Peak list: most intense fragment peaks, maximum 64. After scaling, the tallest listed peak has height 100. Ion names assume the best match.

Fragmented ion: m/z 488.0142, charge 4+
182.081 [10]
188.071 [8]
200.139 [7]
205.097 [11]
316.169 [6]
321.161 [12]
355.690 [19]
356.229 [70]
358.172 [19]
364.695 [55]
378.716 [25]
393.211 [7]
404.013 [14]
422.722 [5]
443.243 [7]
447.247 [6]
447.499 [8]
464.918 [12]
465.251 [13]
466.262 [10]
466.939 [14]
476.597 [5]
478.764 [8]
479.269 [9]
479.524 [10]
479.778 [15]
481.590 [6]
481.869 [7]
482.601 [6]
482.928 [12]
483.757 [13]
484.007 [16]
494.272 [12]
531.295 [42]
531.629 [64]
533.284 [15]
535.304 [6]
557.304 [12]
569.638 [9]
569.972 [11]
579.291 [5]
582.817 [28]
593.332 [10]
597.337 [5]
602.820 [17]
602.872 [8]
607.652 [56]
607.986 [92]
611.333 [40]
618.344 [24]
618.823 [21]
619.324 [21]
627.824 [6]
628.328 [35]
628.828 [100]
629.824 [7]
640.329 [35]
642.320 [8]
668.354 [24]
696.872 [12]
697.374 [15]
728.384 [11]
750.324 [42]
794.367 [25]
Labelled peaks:
607.986,y16 3+ 13C
531.629,y14 3+ 13C
607.652,y16 3+
364.695,y6 2+
531.295,y14 3+
611.333,b11 2+
640.329,y11 2+
582.817,y10 2+
358.172,b3
602.820,b11-NH3 2+
484.007,prec-NH3 4+ 13C
697.374,y12 2+ 13C
533.284,y9 2+
465.251,y12 3+ 13C
483.757,prec-NH3 4+
557.304,b5
696.872,y12 2+
494.272,y4
464.918,y12 3+
569.972,y15 3+ 13C
728.384,y6
182.081,y1
569.638,y15 3+
393.211,b7 2+
316.169,y5 2+
First choice: KNDAKIDVSLHPHGVRY (confidence 99%)
Modified residues: none; Formula: C86H137N27O25; Error: -0.1 ppm; Intensity explained: 49%; Bonds covered: 11 of 16; Source protein: Ferroxidase-like protein (FOX1, Q8LL91); Location: 529-545; Stretches of unproven order: A4-K5, S9-H11, G14-R16

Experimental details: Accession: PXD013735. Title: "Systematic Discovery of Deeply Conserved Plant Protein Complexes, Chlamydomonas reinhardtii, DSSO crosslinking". Organism: Chlamydomonas reinhardtii. Sample details: run type: fraction series; strain: UTEX 90; material: whole-cell native extract; treatment: DSSO crosslinking (0.5 mM, 1 hour); extract: size exclusion chromatography fraction of native extract; fraction: SEC fraction 14. Digested with chymotrypsin. MS instrument: Orbitrap Fusion Lumos | fragmentation: CID.